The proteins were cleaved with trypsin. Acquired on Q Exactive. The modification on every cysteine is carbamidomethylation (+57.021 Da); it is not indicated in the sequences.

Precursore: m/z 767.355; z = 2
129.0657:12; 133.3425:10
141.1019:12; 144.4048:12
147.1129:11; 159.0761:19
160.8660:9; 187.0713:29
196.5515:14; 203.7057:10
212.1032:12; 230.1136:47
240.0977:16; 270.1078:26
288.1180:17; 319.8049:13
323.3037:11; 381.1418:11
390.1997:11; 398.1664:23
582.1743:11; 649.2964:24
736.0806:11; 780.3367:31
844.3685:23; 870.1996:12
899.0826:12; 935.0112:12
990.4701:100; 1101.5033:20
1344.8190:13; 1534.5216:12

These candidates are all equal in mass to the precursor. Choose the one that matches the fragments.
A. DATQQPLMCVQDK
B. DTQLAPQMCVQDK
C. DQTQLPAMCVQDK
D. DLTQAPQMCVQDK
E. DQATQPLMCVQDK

DATQQPLMCVQDK (A). Count the b and y ions that match: 7 for A, 4 for B, 4 for C, 4 for D and 5 for E.

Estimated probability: 0.99
Marked peaks:
m/z 147.1129: y1+
m/z 159.0761: a2+
m/z 187.0713: b2+
m/z 212.1032: int(TQ-H2O)
m/z 230.1136: int(TQ)
m/z 270.1078: b3-H2O+
m/z 288.1180: b3+
m/z 390.1997: y3+
m/z 398.1664: b4-H2O+
m/z 649.2964: y5+
m/z 780.3367: y6+
m/z 990.4701: y8+
m/z 1101.5033: y9-NH3+